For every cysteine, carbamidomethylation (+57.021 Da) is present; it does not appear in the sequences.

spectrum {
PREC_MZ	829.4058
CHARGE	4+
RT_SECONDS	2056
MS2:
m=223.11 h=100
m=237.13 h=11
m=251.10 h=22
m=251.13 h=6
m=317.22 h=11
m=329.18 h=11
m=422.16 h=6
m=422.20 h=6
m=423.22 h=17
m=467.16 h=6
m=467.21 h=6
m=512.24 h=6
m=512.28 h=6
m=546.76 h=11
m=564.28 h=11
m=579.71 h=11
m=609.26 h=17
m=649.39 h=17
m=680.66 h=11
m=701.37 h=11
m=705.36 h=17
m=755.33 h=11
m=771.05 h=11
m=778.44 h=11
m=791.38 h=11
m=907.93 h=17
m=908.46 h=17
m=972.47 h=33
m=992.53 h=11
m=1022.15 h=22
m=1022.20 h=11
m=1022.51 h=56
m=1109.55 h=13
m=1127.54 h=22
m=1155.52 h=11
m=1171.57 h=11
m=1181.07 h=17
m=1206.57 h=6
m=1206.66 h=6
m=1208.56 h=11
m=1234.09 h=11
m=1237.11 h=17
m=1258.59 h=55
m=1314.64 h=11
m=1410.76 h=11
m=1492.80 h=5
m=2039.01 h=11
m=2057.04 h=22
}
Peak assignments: 223.11 [a2]; 237.13 [int(HV)]; 251.10 [b2]; 422.16 [b4]; 423.22 [y3]; 564.28 [b11²⁺]; 649.39 [y5]; 778.44 [y6]; 907.93 [y17²⁺]; 972.47 [y18²⁺]; 1022.15 [y29³⁺]; 1109.55 [b11-H2O]; 1127.54 [b11]; 1171.57 [y22-H2O²⁺]; 1237.11 [y23²⁺]; 1258.59 [b12]; 2039.01 [y19-H2O]; 2057.04 [y19]
Ranking:
  SYGNSPHVLTAMLEGELDHGSVGNAEILFEK [90%]
Elemental formula: C145H224N38O49S
Theoretical neutral mass: 3313.5925 Da
Intensity explained: 54%
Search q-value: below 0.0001
Order taken from the database: S1-Y2, G3-N4, S5-V8, L9-A11, G15-A25, F29-K31

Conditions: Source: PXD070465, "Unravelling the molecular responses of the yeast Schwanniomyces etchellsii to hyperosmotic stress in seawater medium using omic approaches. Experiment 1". The sample: organism: Schwanniomyces etchellsii; strain: CECT 11406; material: yeast cells. Enzyme: trypsin. Acquisition was done on TripleTOF 6600+.